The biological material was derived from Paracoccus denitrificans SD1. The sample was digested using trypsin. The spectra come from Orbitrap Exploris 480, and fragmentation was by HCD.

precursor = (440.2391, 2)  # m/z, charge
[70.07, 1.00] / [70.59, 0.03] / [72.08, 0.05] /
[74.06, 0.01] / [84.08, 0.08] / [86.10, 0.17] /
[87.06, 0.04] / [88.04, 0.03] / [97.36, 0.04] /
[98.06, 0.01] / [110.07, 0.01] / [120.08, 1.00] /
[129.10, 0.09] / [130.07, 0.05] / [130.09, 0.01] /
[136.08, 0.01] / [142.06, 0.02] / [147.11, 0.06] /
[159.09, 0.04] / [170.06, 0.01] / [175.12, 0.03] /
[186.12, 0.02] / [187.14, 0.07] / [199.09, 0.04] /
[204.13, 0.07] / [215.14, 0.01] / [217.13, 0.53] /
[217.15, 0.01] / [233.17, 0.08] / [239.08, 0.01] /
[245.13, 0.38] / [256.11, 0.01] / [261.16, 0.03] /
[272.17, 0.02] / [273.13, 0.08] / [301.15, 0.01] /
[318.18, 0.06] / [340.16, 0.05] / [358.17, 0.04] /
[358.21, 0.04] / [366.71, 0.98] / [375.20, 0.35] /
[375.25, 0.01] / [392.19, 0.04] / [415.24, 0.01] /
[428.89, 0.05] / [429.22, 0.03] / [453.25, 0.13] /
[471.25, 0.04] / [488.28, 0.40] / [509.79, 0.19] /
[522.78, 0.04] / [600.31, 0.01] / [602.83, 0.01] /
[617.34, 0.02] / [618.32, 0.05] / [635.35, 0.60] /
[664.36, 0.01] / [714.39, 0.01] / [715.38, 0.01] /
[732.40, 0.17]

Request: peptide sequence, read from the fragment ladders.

Precursor (2+) at m/z 440.2391: neutral mass 878.464 Da.

In the y series, reading runs from the C-terminus and begins at water plus a proton (19.018):
y1 147.11: +128.09 = K
y2 204.13: +57.02 = G
y3 318.18: +114.05 = N
y4 375.20: +57.02 = G
y5 488.28: +113.08 = L/I
y6 635.35: +147.07 = F
y7 732.40: +97.05 = P
From the last y ion up to MH+: 147.07 = F

b series | from N-terminus | start H+ (1.007):
b2 245.13: +244.12 = tentatively F + P, or L/I + M, order unknown
b3 392.19: +147.06 = F

Calculated mass 878.465 Da; matched peptide FPFIGNGK. The ladders do not distinguish L from I.

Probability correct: 99%
Interpreted peaks: imm(P) (70.07); imm(K-NH3) (84.08); imm(L/I) (86.10); imm(N) (87.06); imm(F) (120.08); y1-H2O (129.10); y1-NH3 (130.09); y1 (147.11); y2-H2O (186.12); y2 (204.13); a2 (217.13); internal FI-CO (233.17); b2 (245.13); internal FI (261.16); y3-NH3 (301.15); y3 (318.18); y4-NH3 (358.17); internal PFI (358.21); y7(2+) (366.71); y4 (375.20); b3 (392.19); internal PFIG (415.24); y5-NH3 (471.25); y5 (488.28); y6-NH3 (618.32); y6 (635.35); y7-NH3 (715.38); y7 (732.40)